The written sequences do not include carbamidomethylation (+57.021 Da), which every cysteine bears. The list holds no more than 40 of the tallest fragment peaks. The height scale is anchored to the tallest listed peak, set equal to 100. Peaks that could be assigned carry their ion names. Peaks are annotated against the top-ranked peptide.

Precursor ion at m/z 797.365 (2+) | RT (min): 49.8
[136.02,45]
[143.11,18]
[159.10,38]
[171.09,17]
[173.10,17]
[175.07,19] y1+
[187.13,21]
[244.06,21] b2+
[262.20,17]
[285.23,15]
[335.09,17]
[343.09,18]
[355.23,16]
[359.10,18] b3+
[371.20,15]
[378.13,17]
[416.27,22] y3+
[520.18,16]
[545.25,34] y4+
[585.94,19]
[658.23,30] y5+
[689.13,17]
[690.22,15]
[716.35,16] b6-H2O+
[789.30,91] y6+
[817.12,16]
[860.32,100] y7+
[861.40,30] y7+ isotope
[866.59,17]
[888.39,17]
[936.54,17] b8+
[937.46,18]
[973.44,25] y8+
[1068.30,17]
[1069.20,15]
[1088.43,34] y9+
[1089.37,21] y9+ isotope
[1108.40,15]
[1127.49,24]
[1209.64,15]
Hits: {"DQDM[Oxidation]DIAMIEQLR": "very strong, 99%"}
Modified residues: oxidation on M4
Matched intensity: 49%
Backbone bonds with an ion: 10 of 12
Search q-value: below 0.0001
Source protein: Leucine-rich repeat and calponin homology domain-containing protein 1 (LRCH1, Q9Y2L9)
Position in protein: 444-456
Residues whose order the peaks leave open: D1-Q2, Q11-L12

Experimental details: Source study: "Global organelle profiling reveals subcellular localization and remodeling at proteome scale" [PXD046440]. The study covers Homo sapiens and Human coronavirus OC43. Conditions of this sample: strain: HEK293; material: cells. The peptides come from proteins digested with trypsin. Setup: Orbitrap Fusion Lumos, HCD. The fragment scans are low resolution (about ±0.5 m/z).